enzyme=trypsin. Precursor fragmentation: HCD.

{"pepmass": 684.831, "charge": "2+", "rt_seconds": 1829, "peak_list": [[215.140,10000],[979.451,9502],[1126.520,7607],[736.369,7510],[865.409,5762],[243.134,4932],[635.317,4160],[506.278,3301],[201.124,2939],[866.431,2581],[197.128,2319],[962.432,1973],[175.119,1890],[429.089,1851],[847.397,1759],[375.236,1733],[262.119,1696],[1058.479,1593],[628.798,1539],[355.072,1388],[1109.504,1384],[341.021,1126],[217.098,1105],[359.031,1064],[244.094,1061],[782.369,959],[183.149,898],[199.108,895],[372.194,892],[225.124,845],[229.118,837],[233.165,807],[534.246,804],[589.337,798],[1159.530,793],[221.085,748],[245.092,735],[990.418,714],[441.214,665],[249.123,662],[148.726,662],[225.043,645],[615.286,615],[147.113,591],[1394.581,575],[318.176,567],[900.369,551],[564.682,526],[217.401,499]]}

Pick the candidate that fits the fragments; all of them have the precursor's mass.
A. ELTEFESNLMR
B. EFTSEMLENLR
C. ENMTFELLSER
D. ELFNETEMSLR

Choose D, ELFNETEMSLR. Matched b and y fragment ions: 3 for A, 1 for B, 2 for C and 9 for D.

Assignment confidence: almost certain, 99%
Assigned peaks: 175.119 y1; 201.124 int(SL); 215.140 a2; 225.124 b2-H2O; 243.134 b2; 244.094 int(NE); 262.119 int(FN); 372.194 b3-H2O; 375.236 y3; 506.278 y4; 635.317 y5; 736.369 y6; 847.397 y7-H2O; 865.409 y7; 962.432 y8-NH3; 979.451 y8; 1109.504 y9-NH3; 1126.520 y9